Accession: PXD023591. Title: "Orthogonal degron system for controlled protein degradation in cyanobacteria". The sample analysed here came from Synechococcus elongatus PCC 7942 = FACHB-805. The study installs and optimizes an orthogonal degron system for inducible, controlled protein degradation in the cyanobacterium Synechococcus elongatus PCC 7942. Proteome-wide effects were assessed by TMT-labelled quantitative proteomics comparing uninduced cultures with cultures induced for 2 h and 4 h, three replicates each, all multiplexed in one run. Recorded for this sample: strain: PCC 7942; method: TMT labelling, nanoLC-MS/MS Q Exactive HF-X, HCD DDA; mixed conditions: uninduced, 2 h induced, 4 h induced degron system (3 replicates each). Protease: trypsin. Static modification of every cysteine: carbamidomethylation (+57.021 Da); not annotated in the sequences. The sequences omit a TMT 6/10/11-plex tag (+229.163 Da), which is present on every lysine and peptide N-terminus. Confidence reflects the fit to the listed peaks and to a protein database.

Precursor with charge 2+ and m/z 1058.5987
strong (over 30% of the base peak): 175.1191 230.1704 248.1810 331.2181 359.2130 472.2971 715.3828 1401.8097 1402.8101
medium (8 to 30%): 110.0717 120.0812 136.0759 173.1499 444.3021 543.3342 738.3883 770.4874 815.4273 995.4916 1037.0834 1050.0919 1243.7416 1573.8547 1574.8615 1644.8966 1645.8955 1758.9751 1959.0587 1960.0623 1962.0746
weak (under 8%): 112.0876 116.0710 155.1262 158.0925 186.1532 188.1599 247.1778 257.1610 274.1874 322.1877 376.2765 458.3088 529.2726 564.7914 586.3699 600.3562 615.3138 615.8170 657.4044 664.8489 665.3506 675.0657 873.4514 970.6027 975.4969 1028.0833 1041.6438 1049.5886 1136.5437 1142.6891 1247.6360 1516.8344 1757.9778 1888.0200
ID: EIAGDGTTTATVLAQAIVR (prob. 99%)
Intensity explained: 60% | Bonds covered: 16 of 18 | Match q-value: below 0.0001 | Source protein: Chaperonin GroEL 2 (groEL2, Q5N3T6) | Observed mass: 2115.183 Da | Order not shown by the fragments: G6-T7, A16-I17
Peak labels: 230.1704 = tag ion, 359.2130 = b1, 175.1191 = y1, 472.2971 = b2, 1402.8101 = y14 isotope, 1401.8097 = y14, 715.3828 = b5, 331.2181 = a1, 1645.8955 = y17 isotope, 543.3342 = b3, 1644.8966 = y17, 444.3021 = a2, 1574.8615 = y16 isotope, 1573.8547 = y16, 770.4874 = y7, 1243.7416 = y12, 1142.6891 = y11, 158.0925 = y1-NH3, 1757.9778 = y18, 873.4514 = b7, 257.1610 = y2-NH3, 1247.6360 = b11, 1516.8344 = y15, 458.3088 = y4, 1041.6438 = y10, 970.6027 = y9, 600.3562 = b4, 657.4044 = y6, 274.1874 = y2, 586.3699 = y5, 112.0876 = imm. R-NH3, 1049.5886 = parent-H2O++